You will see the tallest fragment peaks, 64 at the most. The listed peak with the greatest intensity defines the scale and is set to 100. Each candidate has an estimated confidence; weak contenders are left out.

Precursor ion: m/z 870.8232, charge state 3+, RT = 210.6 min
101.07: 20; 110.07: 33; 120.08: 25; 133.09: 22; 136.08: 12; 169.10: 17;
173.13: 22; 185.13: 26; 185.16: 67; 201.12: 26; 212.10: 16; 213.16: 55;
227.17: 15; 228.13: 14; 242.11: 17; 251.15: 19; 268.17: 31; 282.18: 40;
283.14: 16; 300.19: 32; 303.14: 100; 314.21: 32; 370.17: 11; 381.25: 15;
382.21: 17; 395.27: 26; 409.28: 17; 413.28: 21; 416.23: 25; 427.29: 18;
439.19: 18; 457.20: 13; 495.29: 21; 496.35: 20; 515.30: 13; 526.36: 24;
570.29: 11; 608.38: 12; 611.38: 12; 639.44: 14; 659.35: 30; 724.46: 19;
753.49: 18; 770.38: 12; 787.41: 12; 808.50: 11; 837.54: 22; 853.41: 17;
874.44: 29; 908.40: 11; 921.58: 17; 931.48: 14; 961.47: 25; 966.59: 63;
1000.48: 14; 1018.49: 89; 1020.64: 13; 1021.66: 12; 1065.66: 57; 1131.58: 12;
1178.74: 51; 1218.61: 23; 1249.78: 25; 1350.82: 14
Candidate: LVSLLLNPAVLSTASLGSSQGSVIHF - firm, 99%
Mods: none; Formula: C118H196N30O36; Precursor error: +1.9 ppm; Matched intensity: 67%; Cleavages seen: 18 of 25; From protein: DNA-dependent protein kinase catalytic subunit (PRKDC, P78527); Protein positions: 1528-1553
What each peak is:
- y2, 303.14
- y3, 416.23
- y4, 515.30
- y6, 659.35
- y7, 787.41
- y8, 874.44
- y9, 961.47
- y10, 1018.49
- y11, 1131.58
- y12, 1218.61
- b2, 213.16
- b3, 300.19
- b4, 413.28
- b5, 526.36
- b6, 639.44
- b7, 753.49
- b9, 921.58
- b10, 1020.64
- y7-NH3, 770.38
- y10-H2O, 1000.48
- b3-H2O, 282.18
- b4-H2O, 395.27
- a2, 185.16
- internal-PA, 169.10
- internal-SL-CO, 173.13
- internal-SL, 201.12
- internal-NP, 212.10
- internal-LL, 227.17
- internal-LN, 228.13
- internal-IH, 251.15
- internal-PAV, 268.17
- internal-NPA, 283.14
- internal-SLL, 314.21
- internal-PAVL, 381.25
- internal-NPAV, 382.21
- internal-SLLL, 427.29
- Q immonium, 101.07
- H immonium, 110.07
- F immonium, 120.08

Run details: The sample analysed here came from Homo sapiens. MS2 fragmentation method: HCD.